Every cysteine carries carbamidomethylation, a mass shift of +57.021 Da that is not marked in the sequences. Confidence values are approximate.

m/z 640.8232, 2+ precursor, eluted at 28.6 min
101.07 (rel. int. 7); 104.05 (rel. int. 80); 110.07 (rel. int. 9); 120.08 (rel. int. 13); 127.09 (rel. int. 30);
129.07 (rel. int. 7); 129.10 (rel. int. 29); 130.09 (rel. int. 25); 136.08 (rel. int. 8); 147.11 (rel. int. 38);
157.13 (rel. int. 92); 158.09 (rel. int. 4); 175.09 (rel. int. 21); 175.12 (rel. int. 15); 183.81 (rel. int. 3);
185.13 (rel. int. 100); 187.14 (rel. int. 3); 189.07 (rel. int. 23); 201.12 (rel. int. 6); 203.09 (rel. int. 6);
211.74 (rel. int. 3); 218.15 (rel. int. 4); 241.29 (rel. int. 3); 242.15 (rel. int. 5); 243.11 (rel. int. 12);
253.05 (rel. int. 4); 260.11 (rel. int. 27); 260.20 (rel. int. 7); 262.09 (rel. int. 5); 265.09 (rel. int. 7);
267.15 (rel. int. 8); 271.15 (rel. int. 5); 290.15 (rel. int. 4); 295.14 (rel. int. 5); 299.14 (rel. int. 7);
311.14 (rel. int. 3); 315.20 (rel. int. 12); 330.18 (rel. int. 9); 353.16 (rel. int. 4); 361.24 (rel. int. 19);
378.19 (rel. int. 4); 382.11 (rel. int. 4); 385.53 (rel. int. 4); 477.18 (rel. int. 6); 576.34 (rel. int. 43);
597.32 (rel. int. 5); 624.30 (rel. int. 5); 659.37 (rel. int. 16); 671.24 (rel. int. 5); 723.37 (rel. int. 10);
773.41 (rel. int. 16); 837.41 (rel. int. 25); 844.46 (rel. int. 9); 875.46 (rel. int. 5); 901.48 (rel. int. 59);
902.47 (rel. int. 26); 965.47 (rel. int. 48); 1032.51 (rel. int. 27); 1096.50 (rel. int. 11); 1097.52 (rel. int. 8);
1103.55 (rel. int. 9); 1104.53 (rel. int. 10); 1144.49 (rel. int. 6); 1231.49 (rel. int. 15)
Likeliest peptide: IAMGANM[Oxidation]SQTIK 99%
Modifications: oxidation on M7
Elemental formula: C52H93N15O18S2
Precursor error: +4.2 ppm
Explained intensity: 73%
Measured neutral mass: 1279.632 Da
Peaks accounted for:
- Q immonium, 101.07
- M immonium, 104.05
- GA internal, 129.07
- y1-H2O, 129.10
- y1-NH3, 130.09
- y1, 147.11
- a2, 157.13
- AM-CO internal, 175.09
- b2, 185.13
- MG internal, 189.07
- AM internal, 203.09
- GAN internal, 243.11
- AMG internal, 260.11
- y2, 260.20
- NM[Oxidation] internal, 262.09
- y3, 361.24
- NM[Oxidation]SQ internal, 477.18
- y5, 576.34
- y6-CH4SO, 659.37
- y6, 723.37
- y7-CH4SO, 773.41
- y7, 837.41
- y8-CH4SO, 844.46
- y9-CH4SO, 901.48
- y9, 965.47
- y10-CH4SO, 1032.51
- y11-CH4SO, 1103.55

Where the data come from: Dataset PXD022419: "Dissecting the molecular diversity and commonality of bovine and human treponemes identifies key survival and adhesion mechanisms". Conditions of this sample: material: cell pellet. The proteins were cleaved with trypsin. Measurements were performed with Q Exactive as the instrument.